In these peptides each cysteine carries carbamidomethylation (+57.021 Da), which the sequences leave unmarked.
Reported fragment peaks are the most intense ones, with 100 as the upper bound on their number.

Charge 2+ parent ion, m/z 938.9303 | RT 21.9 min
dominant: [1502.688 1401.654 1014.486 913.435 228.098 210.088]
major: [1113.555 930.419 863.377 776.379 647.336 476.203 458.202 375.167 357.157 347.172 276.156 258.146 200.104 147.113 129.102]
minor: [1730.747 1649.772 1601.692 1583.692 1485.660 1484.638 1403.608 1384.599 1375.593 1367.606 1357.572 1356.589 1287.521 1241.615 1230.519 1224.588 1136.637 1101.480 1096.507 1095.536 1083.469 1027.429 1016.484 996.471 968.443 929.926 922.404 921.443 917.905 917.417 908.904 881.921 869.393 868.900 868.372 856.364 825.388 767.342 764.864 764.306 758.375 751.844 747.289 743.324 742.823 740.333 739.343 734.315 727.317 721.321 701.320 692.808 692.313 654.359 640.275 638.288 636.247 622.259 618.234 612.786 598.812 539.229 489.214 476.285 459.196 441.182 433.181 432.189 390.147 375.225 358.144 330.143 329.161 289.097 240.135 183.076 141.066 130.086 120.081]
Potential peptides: {"[Delta:H(2)C(2)]-NSFTCQVTHEGNTVEK": 0.80, "something unlisted": 0.20}
Measured neutral mass: 1875.846 Da
Annotated peaks: 120.08 Imm-F | 129.10 y1-H2O | 130.09 y1-NH3 | 141.07 b1 | 147.11 y1 | 200.10 a2 | 210.09 b2-H2O | 228.10 b2 | 258.15 y2-H2O | 276.16 y2 | 289.10 int(CQ) | 347.17 a3 | 357.16 b3-H2O | 358.14 b3-NH3 | 375.17 b3 | 375.23 y3 | 390.15 int(TCQ) | 458.20 b4-H2O | 489.21 int(TCQV) | 618.23 b5-H2O | 636.25 b5 | 647.34 y6 | 692.81 y12-NH3++ | 701.32 y12++ | 742.82 b13-H2O++ | 743.32 b13-H2O++ iso1 | 751.84 y13++ | 758.38 y7-H2O | 764.31 b6 | 776.38 y7 | 825.39 y14++ | 863.38 b7 | 868.90 y15++ | 913.44 y8 | 929.93 parent-H2O++ | 930.42 parent-NH3++ | 996.47 y9-H2O | 1014.49 y9 | 1083.47 b9-H2O | 1095.54 y10-H2O | 1101.48 b9 | 1113.56 y10 | 1224.59 y11-NH3 | 1230.52 b10 | 1241.62 y11 | 1401.65 y12 | 1484.64 b13-H2O | 1485.66 y13-NH3 | 1502.69 y13 | 1583.69 b14-H2O | 1601.69 b14 | 1649.77 y14 | 1730.75 b15

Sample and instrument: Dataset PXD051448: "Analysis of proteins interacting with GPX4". Origin (species): Homo sapiens. Cells lysed in NP40 buffer with protease/phosphatase inhibitors; 250 µg lysate incubated with anti-Flag magnetic beads, washed, bound proteins resolved by SDS-PAGE; LC-MS/MS on LTQ Orbitrap. Conditions of this sample: strain: A375; material: cell lysate; genotype: empty vector; extract: anti-Flag immunoprecipitation. The enzyme used for digestion was trypsin. Fragmentation by HCD; spectra measured on LTQ Orbitrap.